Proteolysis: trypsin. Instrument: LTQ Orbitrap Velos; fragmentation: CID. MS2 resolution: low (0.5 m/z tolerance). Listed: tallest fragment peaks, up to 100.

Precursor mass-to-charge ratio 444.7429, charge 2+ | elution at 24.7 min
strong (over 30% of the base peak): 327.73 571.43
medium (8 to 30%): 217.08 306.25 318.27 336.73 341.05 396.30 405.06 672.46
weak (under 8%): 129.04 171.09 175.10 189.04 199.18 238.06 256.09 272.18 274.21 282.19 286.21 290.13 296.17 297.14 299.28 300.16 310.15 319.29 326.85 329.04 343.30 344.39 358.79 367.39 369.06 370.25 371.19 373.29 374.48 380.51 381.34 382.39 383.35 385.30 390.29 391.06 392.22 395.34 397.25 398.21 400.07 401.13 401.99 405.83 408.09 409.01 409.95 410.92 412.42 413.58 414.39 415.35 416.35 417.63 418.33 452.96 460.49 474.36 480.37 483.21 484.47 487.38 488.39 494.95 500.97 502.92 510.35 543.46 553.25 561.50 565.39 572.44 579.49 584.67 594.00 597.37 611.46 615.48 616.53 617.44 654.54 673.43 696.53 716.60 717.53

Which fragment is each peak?
y(1): 175.10
y(2): 274.21
y(3): 373.29
y(4): 474.36
y(5): 571.43
y(5)++: 286.21
y(6): 672.46
y(6)++: 336.73
b(2): 217.08
b(3): 318.27
y(6)-H2O++: 327.73
b(3)-H2O: 300.16
b(6)-H2O: 597.37
y(5) iso1: 572.44
y(6) iso1: 673.43

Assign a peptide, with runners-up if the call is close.
TDTPTVVR
How sure: near certain

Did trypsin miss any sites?
Missed cleavages: none.

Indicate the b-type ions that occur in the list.
b2 and b3.

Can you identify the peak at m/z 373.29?
The ion y(3) gives the peak at m/z 373.29; it corresponds to the last 3 residues (VVR), charge 1+.

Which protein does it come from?
Phospholipid-transporting ATPase DRS2 (DRS2, P39524), residues 536 to 543.